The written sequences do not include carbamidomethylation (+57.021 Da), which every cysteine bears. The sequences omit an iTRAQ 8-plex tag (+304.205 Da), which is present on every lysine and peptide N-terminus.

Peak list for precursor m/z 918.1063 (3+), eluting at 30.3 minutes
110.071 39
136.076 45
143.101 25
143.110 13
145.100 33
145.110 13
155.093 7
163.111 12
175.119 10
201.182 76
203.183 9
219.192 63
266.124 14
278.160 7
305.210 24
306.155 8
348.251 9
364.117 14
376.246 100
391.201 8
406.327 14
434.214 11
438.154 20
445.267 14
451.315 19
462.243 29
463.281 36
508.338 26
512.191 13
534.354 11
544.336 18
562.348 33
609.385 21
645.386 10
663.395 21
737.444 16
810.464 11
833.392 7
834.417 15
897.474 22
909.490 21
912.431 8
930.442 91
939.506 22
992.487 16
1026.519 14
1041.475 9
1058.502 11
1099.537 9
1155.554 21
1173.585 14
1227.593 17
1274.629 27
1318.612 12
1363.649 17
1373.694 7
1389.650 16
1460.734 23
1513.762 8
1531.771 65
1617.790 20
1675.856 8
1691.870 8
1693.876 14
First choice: ASQQDTGYYAPAHQPGAAGDWTR (prob. 99%)
Mods: only the fixed ones
Formula: C113[13C]7H174N35[15N]O39
Intensity explained: 40%
Bond coverage: 12 of 22
Neutral mass: 2751.297 Da
Termini: one end was not made by the enzyme
Residues whose order the peaks leave open: Q3-D5, T6-G7, P11-H13, G16-D20, W21-T22
Fragment matches:
110.071: imm(H)
136.076: imm(Y)
175.119: y1
305.210: tag ion
306.155: int(PAH)
348.251: a1
376.246: b1
434.214: int(PAHQ)
445.267: b2-H2O
462.243: y3
463.281: b2
833.392: y8
834.417: b5
912.431: prec-NH3³⁺
930.442: y9
992.487: b7
1041.475: y10-NH3
1058.502: y10
1155.554: b8
1318.612: b9
1363.649: y13
1389.650: b10

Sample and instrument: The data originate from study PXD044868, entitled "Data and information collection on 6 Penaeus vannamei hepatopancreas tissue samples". This sample is of Penaeus vannamei origin. Sample conditions: material: hepatopancreas; treatment: white spot syndrome virus infection; time: 12 h post infection. The sample was digested using trypsin. Acquisition was done on Q Exactive HF.